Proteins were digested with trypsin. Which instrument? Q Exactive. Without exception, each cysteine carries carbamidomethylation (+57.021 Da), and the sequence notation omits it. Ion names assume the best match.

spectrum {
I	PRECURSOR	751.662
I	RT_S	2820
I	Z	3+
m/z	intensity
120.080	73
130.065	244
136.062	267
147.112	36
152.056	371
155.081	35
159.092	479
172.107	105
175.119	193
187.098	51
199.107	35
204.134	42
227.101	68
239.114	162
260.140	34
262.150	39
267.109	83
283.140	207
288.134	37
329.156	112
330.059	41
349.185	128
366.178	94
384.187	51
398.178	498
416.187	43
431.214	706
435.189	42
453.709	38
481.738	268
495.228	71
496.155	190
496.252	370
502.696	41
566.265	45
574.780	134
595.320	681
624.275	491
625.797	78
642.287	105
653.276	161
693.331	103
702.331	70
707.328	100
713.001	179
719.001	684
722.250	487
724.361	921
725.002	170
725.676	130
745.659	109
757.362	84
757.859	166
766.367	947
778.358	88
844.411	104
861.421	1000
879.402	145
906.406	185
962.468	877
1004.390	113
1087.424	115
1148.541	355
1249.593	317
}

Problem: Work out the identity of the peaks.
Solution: 861.421: y7+, 766.367: y13++, 724.361: y6+, 962.468: y8+, 431.214: y7++, 719.001: precursor-H3PO4+++, 595.320: y5+, 398.178: b4-H3PO4+, 624.275: b6-H3PO4+, 722.250: b6+, 159.092: immonium W, 496.252: y4+, 1148.541: y9+, 1249.593: y10+, 481.738: y8++, 283.140: PGQ internal, 175.119: y1+, 496.155: b4+, 906.406: b9-H3PO4+, 757.859: y13-NH3++, 239.114: TH internal, 574.780: y9++, 349.185: y3+, 1087.424: b10-H2O+, 1004.390: b9+, 329.156: b3+, 745.659: precursor-H2O+++, 366.178: HEV internal, 757.362: y13-H2O++, 267.109: HE internal, 120.080: immonium F, 495.228: b5-H3PO4+, 227.101: PE internal, 384.187: PGQT internal, 566.265: y9-NH3++, 502.696: b9++, 262.150: y2+, 453.709: b9-H3PO4++, 288.134: TW internal, 155.081: PG internal, 199.107: PE-CO internal, 260.140: TW-CO internal

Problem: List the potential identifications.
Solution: GDRS[+79.9663]PEPGQTWTHEVFSSR
ID confidence: very strong, 99%

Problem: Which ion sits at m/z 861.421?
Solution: The signal at m/z 861.421 corresponds to y7+, namely the last 7 residues (HEVFSSR), charge 1+.